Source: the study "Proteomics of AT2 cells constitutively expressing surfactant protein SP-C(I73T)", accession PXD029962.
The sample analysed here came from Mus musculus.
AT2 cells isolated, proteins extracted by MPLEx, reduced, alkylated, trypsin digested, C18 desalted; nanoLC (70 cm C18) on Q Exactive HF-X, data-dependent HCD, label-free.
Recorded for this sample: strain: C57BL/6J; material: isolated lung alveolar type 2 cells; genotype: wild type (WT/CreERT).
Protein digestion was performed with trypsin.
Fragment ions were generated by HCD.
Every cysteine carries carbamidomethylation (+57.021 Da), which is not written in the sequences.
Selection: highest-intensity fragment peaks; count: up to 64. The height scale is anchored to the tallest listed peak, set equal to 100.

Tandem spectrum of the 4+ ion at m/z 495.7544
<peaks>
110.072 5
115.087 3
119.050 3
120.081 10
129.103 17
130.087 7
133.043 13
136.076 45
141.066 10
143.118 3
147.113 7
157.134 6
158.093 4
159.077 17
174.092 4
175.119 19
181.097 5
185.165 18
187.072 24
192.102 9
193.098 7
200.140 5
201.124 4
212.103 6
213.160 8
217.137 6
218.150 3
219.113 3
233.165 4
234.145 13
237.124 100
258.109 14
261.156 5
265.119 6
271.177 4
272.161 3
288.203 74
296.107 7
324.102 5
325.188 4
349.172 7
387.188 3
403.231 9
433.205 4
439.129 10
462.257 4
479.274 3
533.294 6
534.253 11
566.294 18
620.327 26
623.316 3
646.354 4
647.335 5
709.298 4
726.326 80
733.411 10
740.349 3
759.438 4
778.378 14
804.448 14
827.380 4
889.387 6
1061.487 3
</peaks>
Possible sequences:
- KIENCNYAVELGKNEAK: highly likely
PTMs: only the fixed ones | Calculated monoisotopic mass: 1978.9782 Da | Precursor error: +5.2 ppm | Share of listed intensity explained: 14% | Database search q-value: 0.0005 | From protein: Plastin-1 (Pls1, Q3V0K9) | Protein's organism: Mus musculus | Measured neutral mass: 1978.988 Da
Explained peaks:
  129.103 y(1)-H2O
  130.087 y(1)-NH3
  133.043 Imm-C(cam)
  136.076 Imm-Y
  147.113 y(1)
  200.140 y(2)-H2O
  201.124 y(2)-NH3
  218.150 y(2)
  646.354 y(6)
  759.438 y(7)